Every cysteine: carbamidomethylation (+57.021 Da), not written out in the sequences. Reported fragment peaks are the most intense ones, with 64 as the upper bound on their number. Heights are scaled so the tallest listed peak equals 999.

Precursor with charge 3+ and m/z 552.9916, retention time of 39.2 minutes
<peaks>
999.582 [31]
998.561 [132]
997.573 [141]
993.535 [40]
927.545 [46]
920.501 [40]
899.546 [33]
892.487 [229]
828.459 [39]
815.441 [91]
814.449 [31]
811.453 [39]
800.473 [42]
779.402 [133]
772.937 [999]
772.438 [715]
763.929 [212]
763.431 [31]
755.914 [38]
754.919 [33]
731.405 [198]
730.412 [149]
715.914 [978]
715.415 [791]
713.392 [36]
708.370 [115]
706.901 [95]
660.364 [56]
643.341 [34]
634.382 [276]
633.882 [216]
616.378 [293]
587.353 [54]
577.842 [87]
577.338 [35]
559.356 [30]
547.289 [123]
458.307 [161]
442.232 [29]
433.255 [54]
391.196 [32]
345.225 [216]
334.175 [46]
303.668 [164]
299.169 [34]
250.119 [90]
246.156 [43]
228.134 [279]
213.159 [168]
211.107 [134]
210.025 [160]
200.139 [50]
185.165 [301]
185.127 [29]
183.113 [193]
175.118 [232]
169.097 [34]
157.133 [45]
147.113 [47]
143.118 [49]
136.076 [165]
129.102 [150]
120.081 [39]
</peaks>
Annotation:
y14^2 iso1: 772.937
y13^2 iso1: 715.914
y13^2: 715.415
y14^2: 772.438
LV-CO internal: 185.165
y6: 616.378
b2: 228.134
y12^2 iso1: 634.382
y1: 175.118
y12^2: 633.882
y3: 345.225
y14-NH3^2: 763.929
LV internal: 213.159
immonium Y: 136.076
y4: 458.307
y7: 730.412
y10: 997.573
b2-NH3: 211.107
y13-NH3^2: 706.901
YLR internal: 433.255
a2: 200.139
b8: 927.545
y2: 246.156
a7: 800.473
b7-NH3: 811.453
b7: 828.459
y7-NH3: 713.392
y11^2: 577.338
PA internal: 169.097
a8: 899.546
b3: 391.196
y14-H2O^2: 763.431
y5: 559.356
Shortlist:
- INYLRPAVNGTLVAR | almost certain, 99%
Formula: C74H125N23O20 | Theoretical neutral mass: 1655.9471 Da | Error: +3.5 ppm | Share of listed intensity explained: 74% | Residues whose order the peaks leave open: P6-A7

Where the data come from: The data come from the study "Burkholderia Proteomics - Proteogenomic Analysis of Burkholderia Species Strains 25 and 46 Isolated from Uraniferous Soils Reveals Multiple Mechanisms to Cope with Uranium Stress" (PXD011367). Source organism: Burkholderia sp. H5.7(2011). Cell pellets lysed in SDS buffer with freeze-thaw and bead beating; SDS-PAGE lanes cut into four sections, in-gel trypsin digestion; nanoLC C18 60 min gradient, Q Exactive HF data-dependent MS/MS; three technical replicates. Recorded for this sample: strain: SRS-46; genome: SAMN08567954; material: cells; treatment: untreated (no uranium); dose: 0 µM uranium; time: 1 day; medium: 4 M medium with 0.04% yeast extract. The peptides come from proteins digested with trypsin.